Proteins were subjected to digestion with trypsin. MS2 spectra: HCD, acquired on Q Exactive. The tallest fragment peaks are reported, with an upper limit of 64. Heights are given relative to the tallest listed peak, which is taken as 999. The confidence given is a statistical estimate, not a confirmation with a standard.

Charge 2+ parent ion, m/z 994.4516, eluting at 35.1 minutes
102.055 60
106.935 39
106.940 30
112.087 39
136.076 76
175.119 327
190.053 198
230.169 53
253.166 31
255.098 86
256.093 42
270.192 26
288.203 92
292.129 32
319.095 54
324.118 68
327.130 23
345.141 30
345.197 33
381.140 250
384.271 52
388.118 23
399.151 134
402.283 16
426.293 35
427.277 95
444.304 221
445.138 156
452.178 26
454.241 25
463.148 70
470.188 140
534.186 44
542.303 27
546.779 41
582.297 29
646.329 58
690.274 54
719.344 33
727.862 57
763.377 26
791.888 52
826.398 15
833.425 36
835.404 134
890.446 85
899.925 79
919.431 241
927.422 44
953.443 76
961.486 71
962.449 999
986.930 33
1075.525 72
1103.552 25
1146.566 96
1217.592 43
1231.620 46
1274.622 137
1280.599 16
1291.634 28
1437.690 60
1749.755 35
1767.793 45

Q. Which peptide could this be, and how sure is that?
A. [+42.0106]-M[+15.9949]ESGAYGAANAGGSFDLRR
Certainty: confident, 99%

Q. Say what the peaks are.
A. 102.055 is immonium E; 112.087 is immonium R-NH3; 136.076 is immonium Y; 175.119 is y1; 190.053 is b1; 255.098 is b2-CH4SO; 270.192 is internal LR; 292.129 is internal GAY; 319.095 is b2; 345.141 is internal ESGA; 388.118 is b3-H2O; 399.151 is b4-CH4SO; 426.293 is y3-H2O; 427.277 is y3-NH3; 444.304 is y3; 445.138 is b4-H2O; 463.148 is b4; 470.188 is b5-CH4SO; 534.186 is b5; 542.303 is y4-NH3; 546.779 is y10^2; 582.297 is y11^2; 646.329 is y13^2; 690.274 is b7-CH4SO; 719.344 is y14-NH3^2; 727.862 is y14^2; 763.377 is y15^2; 791.888 is y16^2; 826.398 is y17-H2O^2; 833.425 is y7-NH3; 835.404 is y17^2; 890.446 is y8-NH3; 899.925 is y18^2; 961.486 is y9-NH3; 962.449 is prec-CH4SO^2; 1075.525 is y10-NH3; 1146.566 is y11-NH3; 1217.592 is y12-NH3; 1274.622 is y13-NH3; 1437.690 is y14-NH3